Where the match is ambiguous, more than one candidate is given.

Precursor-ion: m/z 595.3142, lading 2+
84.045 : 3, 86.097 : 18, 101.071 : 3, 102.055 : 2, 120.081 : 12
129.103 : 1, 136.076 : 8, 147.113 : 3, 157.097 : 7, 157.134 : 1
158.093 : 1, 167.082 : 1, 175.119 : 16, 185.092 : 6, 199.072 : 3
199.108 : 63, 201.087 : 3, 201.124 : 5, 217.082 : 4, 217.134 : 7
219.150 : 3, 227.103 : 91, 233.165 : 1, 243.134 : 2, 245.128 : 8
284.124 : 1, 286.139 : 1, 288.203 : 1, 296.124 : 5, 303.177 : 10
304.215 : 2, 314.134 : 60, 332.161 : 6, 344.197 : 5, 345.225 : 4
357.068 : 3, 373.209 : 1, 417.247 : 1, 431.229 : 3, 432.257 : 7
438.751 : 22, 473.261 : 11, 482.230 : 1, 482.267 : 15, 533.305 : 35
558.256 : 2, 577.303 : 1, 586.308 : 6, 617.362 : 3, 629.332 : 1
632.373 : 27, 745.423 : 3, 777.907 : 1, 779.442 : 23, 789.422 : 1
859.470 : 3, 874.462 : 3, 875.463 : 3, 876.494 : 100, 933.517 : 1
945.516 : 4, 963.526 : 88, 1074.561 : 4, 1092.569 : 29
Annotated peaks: [(876.494, "y8"), (227.103, "b2"), (963.526, "y9"), (199.108, "a2"), (314.134, "b3"), (533.305, "y5"), (1092.569, "y10"), (632.373, "y6"), (779.442, "y7"), (438.751, "y8^2"), (86.097, "L/I immonium"), (175.119, "y1"), (482.267, "y9^2"), (120.081, "F immonium"), (473.261, "y9-H2O^2"), (245.128, "internal PF"), (217.134, "internal PF-CO"), (432.257, "y4"), (157.097, "internal SP-CO"), (332.161, "internal SPF"), (586.308, "precursor-H2O^2"), (185.092, "internal SP"), (201.124, "internal VT"), (344.197, "internal PFV"), (296.124, "b3-H2O"), (217.082, "internal ES"), (1074.561, "y10-H2O"), (345.225, "y3"), (945.516, "y9-H2O"), (199.072, "internal ES-H2O"), (431.229, "internal SPFV"), (84.045, "E-H2O immonium"), (859.470, "y8-NH3"), (102.055, "E immonium"), (558.256, "b5"), (167.082, "internal SP-H2O"), (286.139, "a3"), (288.203, "y2"), (158.093, "y1-NH3")]
Assignment: PESPFVTSGLR
Estimated confidence: 99%
PTMs: none
Elemental formula: C53H84N14O17
Explained intensity: 92%
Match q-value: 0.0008
Taxon: Synechocystis sp.
Termini: one end was not made by the enzyme

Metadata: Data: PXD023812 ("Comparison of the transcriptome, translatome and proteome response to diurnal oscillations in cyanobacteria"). Species: Synechocystis sp. PCC 6803 substr. GT-I. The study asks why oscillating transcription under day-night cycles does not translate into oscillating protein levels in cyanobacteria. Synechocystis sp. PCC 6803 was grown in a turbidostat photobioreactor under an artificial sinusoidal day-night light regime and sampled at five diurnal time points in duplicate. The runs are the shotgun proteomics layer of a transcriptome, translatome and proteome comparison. Sample details: strain: PCC 6803 substrain GT-I; material: cells; medium: BG-11; setting: turbidostat photobioreactor, artificial day-night light regime, 7% CO2. Peptides were produced with trypsin as the protease. Instrument = Q Exactive HF; fragmentation = HCD.